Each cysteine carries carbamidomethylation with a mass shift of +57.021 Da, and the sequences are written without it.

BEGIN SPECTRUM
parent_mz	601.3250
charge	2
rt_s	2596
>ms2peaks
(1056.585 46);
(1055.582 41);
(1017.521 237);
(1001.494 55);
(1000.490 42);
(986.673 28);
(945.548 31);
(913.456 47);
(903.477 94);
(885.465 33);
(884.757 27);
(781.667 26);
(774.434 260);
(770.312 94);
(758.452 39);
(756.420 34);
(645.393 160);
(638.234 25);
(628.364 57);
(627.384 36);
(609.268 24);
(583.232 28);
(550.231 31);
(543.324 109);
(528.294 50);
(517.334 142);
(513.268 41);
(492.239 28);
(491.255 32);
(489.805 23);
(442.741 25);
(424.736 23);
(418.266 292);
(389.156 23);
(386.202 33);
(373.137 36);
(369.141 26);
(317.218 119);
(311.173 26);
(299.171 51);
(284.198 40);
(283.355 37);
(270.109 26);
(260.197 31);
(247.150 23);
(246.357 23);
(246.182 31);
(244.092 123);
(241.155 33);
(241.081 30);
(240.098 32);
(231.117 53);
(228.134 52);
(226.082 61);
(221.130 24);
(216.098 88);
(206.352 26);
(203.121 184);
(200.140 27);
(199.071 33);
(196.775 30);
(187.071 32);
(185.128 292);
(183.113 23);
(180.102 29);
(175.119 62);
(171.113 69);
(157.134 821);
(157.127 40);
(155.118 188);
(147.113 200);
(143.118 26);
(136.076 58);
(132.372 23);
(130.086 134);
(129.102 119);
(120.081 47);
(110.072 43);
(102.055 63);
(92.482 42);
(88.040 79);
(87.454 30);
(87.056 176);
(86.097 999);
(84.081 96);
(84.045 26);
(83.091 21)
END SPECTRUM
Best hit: ALNEEQVTGIK, probability 99%
Calculated monoisotopic mass: 1200.6350 Da
Protein match: Eukaryotic translation initiation factor 5A (LOC127361630, A0A8P4KCQ4)
Position in protein: 139-149
Neutral mass: 1200.635 Da
Fragment annotation:
ion	m/z
imm(L/I)	86.097
a2	157.134
b2	185.128
y4	418.266
y7	774.434
y9	1017.521
y1	147.113
imm(N)	87.056
y6	645.393
y5	517.334
y1-NH3	130.086
int(NE)	244.092
y3	317.218
y1-H2O	129.102
imm(K-NH3)	84.081
y8	903.477
int(NE-CO)	216.098
int(GI)	171.113
imm(E)	102.055
int(NE-H2O)	226.082
y6-NH3	628.364
int(LN)	228.134
b3	299.171
y9-NH3	1000.490
y6-H2O	627.384
int(NEE)	373.137
y7-H2O	756.420
y8-H2O	885.465
int(QVTG)	386.202
y2	260.197
int(LN-CO)	200.140
int(GI-CO)	143.118
imm(E-H2O)	84.045

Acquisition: organism=Dicentrarchus labrax. Recorded for this sample: material: liver; time: 85 days of feeding. Enzyme: trypsin. Measured on Q Exactive.